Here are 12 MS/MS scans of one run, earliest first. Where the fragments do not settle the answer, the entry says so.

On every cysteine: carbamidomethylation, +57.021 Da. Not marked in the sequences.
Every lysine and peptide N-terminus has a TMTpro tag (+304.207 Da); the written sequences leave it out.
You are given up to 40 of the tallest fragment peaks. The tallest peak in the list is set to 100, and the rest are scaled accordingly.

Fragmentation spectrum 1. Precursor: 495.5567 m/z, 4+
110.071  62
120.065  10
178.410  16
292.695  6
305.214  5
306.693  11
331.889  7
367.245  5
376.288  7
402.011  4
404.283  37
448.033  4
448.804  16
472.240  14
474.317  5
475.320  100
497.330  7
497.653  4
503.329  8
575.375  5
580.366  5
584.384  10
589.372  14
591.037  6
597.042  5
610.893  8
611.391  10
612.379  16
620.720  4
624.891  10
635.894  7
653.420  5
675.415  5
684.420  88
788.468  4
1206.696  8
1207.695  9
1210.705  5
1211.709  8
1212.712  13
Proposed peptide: VAHPIRPKPPSAT
Posterior probability: 99%
Next best: none found
Chemical formula: C78[13C]14H153N21[15N]4O22
Backbone bonds with an ion: 7 of 12
Observed mass: 1978.198 Da
Termini: one end was not made by the enzyme
Explained peaks:
y1 120.065
y5 472.240
y9^2 635.894
y10^2 684.420
y12^2 788.468
b1 404.283
b2 475.320
b3 612.379
b3^2 306.693
b8^3 503.329
b11^3 597.042
b12^3 620.720
y10-H2O^2 675.415
a1 376.288
a3 584.384
int PIR 367.245
imm H 110.071
intact tag 305.214

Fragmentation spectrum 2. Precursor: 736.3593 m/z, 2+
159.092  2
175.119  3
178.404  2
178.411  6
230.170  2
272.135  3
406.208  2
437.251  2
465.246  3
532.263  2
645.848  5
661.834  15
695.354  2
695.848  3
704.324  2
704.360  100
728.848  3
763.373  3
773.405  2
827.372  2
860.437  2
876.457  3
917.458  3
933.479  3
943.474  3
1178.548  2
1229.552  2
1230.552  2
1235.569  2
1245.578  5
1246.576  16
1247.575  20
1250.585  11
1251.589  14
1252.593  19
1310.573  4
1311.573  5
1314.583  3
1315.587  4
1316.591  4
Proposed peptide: CM[Oxidation]SQIGWNR
Posterior probability: 90%
Next best: none found
Chemical formula: C55[13C]7H99N17[15N]2O18S2
Backbone bonds with an ion: 6 of 8
Observed mass: 1470.704 Da
Termini: one end was not made by the enzyme
Explained peaks:
y1 175.119
y4 532.263
y6 773.405
y7 860.437
b1 465.246
b4 827.372
y2-NH3 272.135
y8-CH4SO 943.474
b4-CH4SO 763.373
b5-CH4SO 876.457
b6-CH4SO 933.479
a1 437.251
prec-CH4SO^2 704.360
imm W 159.092

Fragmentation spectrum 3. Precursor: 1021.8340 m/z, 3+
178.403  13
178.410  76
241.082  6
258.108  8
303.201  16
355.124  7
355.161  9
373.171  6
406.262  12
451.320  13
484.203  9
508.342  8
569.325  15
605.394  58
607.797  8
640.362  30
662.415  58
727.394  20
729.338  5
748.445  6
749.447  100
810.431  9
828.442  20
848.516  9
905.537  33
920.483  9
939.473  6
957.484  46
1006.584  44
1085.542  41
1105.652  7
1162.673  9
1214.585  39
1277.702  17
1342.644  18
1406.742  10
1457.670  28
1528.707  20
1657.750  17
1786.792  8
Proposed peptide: TYASTEQEQDAEEN[Deamidated]GVTGVSGPGK
Posterior probability: 90%
Next best: none found
Chemical formula: C116[13C]14H205N29[15N]4O51
Backbone bonds with an ion: 23 of 23
Observed mass: 3062.480 Da
Explained peaks:
y1 451.320
y2 508.342
y3 605.394
y3^2 303.201
y4 662.415
y5 749.447
y6 848.516
y7 905.537
y8 1006.584
y9 1105.652
y10 1162.673
y11 1277.702
y12 1406.742
b1 406.262
b2 569.325
b3 640.362
b4 727.394
b5 828.442
b6 957.484
b7 1085.542
b8 1214.585
b9 1342.644
b10 1457.670
b11 1528.707
b12 1657.750
b13 1786.792
b5-H2O 810.431
b6-H2O 939.473
int EQ 258.108
int N[Deamidated]GVT 373.171

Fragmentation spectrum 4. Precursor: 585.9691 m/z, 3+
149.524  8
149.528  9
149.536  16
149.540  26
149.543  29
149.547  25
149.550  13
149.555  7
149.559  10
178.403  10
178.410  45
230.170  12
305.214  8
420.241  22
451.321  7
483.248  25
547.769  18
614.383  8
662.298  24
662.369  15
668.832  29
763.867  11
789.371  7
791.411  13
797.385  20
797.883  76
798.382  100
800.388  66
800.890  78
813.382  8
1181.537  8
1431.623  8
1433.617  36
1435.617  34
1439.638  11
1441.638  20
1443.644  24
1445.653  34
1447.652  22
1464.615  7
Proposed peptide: DLEEAEEYK with a sodium ion in place of a proton (+21.982 Da) (unlocalised)
Posterior probability: 40%
Next best: none found
Observed mass: 1754.885 Da
Explained peaks:
y1 451.321
y2 614.383
y5^2 483.248
y6^2 547.769
y8^2 668.832
b1 420.241
b3 662.369
b4 791.411
intact tag 305.214

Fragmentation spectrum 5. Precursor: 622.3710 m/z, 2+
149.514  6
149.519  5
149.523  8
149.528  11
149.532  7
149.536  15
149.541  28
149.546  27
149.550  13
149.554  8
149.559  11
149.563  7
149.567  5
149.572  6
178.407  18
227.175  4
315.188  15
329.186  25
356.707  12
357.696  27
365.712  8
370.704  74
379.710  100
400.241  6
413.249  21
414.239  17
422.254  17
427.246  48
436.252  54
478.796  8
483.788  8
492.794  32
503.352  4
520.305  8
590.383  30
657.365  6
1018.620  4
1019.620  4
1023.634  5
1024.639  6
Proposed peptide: NTHTLLLAG
Posterior probability: 98%
Next best: none found
Chemical formula: C49[13C]7H95N13[15N]2O16
Backbone bonds with an ion: 6 of 8
Observed mass: 1242.727 Da
Termini: one end was not made by the enzyme
Explained peaks:
y8^2 413.249
b2 520.305
b3 657.365
b4^2 379.710
b5^2 436.252
b6^2 492.794
b4-H2O^2 370.704
b5-H2O^2 427.246
b6-H2O^2 483.788
int LL 227.175

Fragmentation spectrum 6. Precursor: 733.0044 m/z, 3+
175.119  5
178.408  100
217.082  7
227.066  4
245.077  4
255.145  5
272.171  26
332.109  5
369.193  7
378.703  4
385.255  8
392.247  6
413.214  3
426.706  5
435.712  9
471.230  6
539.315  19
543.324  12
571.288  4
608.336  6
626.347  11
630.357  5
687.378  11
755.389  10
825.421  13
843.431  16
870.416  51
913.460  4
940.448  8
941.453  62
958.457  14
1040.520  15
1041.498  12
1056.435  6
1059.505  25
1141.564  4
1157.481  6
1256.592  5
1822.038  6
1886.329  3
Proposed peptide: SFSEDAVTDSS[Phospho]GSGTLPR
Posterior probability: 85%
Next best: SFSEDAVTDS[Phospho]SGSGTLPR - 15%
The doubt is over which residue is modified.
Chemical formula: C82[13C]7H143N22[15N]2O38P
Backbone bonds with an ion: 15 of 17
Observed mass: 2195.991 Da
Explained peaks (top candidate):
y1 175.119
y2 272.171
y3 385.255
y5 543.324
y6 630.357
y7 687.378
y10 1056.435
y11 1157.481
b1 392.247
b2 539.315
b3 626.347
b4 755.389
b5 870.416
b6 941.453
b7 1040.520
b8 1141.564
b9 1256.592
y2-NH3 255.145
y8-H3PO4^2 378.703
y9-H3PO4 843.431
y10-H3PO4 958.457
y11-H3PO4 1059.505
b3-H2O 608.336
a6 913.460
int SE 217.082
int ED-H2O 227.066
int ED 245.077
int SED 332.109

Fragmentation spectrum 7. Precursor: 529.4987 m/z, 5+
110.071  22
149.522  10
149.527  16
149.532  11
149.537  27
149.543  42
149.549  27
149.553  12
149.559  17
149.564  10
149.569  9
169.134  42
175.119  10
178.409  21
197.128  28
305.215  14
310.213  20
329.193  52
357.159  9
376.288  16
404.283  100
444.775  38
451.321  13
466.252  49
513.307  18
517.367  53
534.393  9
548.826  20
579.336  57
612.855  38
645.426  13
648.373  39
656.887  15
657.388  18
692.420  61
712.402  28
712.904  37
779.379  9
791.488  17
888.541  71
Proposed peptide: VLQATAHAQAQLGCPVIIHPGR via the M+2 peak
Posterior probability: 85%
Next best: VLQATAHAQAQ[Deamidated]LGCPVIIHPGR via the M+1 peak - 10%
The extra dalton could be deamidation or an isotope peak.
Chemical formula: C110[13C]7H194N34[15N]2O31S
Backbone bonds with an ion: 16 of 21
Observed mass: 2642.457 Da (M+2 peak)
Explained peaks (top candidate):
y1 175.119
y3 329.193
y4 466.252
y5 579.336
y6 692.420
y7 791.488
y8^2 444.775
b1 404.283
b2 517.367
b3 645.426
b6 888.541
b7^2 513.307
b8^2 548.826
b9^2 612.855
b10^2 648.373
b11^2 712.402
a1 376.288
int PV-CO 169.134
int PV 197.128
int PVI 310.213
int CPV 357.159
imm H 110.071
intact tag 305.215
b11^2 isotope 712.904

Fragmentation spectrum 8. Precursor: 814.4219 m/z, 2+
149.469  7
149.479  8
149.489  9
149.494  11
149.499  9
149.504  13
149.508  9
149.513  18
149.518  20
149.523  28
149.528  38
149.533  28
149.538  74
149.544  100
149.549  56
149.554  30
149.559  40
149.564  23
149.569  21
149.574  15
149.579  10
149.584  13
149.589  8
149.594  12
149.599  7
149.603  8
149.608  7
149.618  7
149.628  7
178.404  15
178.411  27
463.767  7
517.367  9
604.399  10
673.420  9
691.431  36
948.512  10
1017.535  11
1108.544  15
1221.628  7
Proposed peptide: LVSSPCCIVTST
Posterior probability: 85%
Next best: none found
Chemical formula: C62[13C]7H119N15[15N]2O23S2
Backbone bonds with an ion: 6 of 11
Observed mass: 1626.829 Da
Termini: one end was not made by the enzyme
Explained peaks:
b2 517.367
b3 604.399
b4 691.431
b6 948.512
b7 1108.544
b8 1221.628
b4-H2O 673.420

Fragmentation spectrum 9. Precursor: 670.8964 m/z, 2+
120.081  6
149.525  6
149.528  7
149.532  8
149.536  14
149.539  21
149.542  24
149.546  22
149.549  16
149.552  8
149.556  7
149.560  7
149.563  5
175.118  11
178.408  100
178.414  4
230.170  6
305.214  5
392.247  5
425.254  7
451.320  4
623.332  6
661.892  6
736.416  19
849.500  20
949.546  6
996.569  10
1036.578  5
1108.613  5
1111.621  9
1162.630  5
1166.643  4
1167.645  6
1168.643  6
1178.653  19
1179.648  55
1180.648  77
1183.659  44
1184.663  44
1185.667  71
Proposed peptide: SSGSILFLGR
Posterior probability: 90%
Next best: none found
Chemical formula: C54[13C]7H102N14[15N]2O17
Backbone bonds with an ion: 6 of 9
Observed mass: 1339.778 Da
Termini: one end was not made by the enzyme
Explained peaks:
y1 175.118
y9 949.546
b1 392.247
b4 623.332
b5 736.416
b6 849.500
b7 996.569
prec-H2O^2 661.892
imm F 120.081
intact tag 305.214

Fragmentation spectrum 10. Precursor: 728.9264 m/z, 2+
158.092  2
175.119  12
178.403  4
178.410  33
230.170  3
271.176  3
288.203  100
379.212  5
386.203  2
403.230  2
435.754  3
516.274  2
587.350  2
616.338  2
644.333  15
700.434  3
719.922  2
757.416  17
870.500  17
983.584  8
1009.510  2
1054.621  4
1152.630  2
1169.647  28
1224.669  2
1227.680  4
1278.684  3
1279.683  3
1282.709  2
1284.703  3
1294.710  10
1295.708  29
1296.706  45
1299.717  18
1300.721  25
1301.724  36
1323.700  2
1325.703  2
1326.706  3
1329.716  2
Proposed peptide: N[Ammonia-loss]GGQILIADLR
Posterior probability: 70%
Next best: none found
Observed mass: 1455.838 Da
Explained peaks:
y1 175.119
y2 288.203
y3 403.230
y5 587.350
y6 700.434
b3 516.274
b4 644.333
b5 757.416
b6 870.500
b7 983.584
b8 1054.621
b9 1169.647
y1-NH3 158.092
y2-NH3 271.176
y3-NH3 386.203
b9-NH3 1152.630
a4 616.338
prec-H2O^2 719.922

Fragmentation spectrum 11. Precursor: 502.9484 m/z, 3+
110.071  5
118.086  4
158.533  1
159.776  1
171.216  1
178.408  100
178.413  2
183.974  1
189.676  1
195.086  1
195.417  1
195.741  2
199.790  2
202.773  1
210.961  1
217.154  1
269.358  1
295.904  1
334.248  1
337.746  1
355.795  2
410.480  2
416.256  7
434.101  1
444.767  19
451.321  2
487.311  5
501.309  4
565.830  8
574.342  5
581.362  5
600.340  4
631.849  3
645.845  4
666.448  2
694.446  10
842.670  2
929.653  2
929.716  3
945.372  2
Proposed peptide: YLLHGLECVV
Posterior probability: 99%
Next best: none found
Chemical formula: C63[13C]7H112N14[15N]2O18S
Backbone bonds with an ion: 8 of 9
Observed mass: 1505.823 Da
Termini: one end was not made by the enzyme
Explained peaks:
y1 118.086
y2 217.154
b2 581.362
b3 694.446
b4^2 416.256
b5^2 444.767
b6^2 501.309
b7^2 565.830
b8^2 645.845
a3 666.448
imm H 110.071

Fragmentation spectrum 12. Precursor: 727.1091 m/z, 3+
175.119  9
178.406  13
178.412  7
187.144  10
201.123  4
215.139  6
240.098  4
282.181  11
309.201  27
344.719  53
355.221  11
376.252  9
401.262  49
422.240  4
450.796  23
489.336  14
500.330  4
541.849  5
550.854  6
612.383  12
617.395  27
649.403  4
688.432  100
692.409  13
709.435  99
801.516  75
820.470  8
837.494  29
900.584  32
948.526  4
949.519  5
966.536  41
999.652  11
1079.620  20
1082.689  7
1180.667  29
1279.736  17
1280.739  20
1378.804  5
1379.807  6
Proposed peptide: ALQALVVTLEQPPNLLR
Posterior probability: 99%
Next best: none found
Chemical formula: C93[13C]7H172N24[15N]2O27
Backbone bonds with an ion: 13 of 16
Observed mass: 2178.305 Da
Termini: one end was not made by the enzyme
Explained peaks:
y1 175.119
y5 612.383
y6 709.435
y6^2 355.221
y7 837.494
y8 966.536
y9 1079.620
y10 1180.667
y11 1279.736
y12 1378.804
b1 376.252
b2 489.336
b3 617.395
b4 688.432
b5 801.516
b6 900.584
b7 999.652
y6-NH3 692.409
y7-NH3 820.470
y8-H2O 948.526
y8-NH3 949.519
b8-H2O 1082.689
int TL-CO 187.144
int VT 201.123
int TL 215.139
int PPNL 422.240
y11 isotope 1280.739
y12 isotope 1379.807

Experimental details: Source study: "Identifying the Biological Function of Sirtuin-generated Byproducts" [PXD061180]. Sampled organism(s): Homo sapiens. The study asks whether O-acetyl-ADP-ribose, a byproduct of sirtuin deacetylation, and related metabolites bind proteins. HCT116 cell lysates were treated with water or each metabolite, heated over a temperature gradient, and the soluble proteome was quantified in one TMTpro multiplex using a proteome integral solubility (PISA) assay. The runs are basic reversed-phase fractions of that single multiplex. Experimental condition: strain: HCT116; material: cell lysate; extract: soluble fraction after 48-58 °C heat gradient; multiplexed treatments: water control, O-acetyl-ADP-ribose, ADP-ribose, nicotinamide, NAD, AMP (1 mM each). The proteins underwent trypsin digestion. The mass spectrometer used was Orbitrap Fusion Lumos, with HCD as the fragmentation method.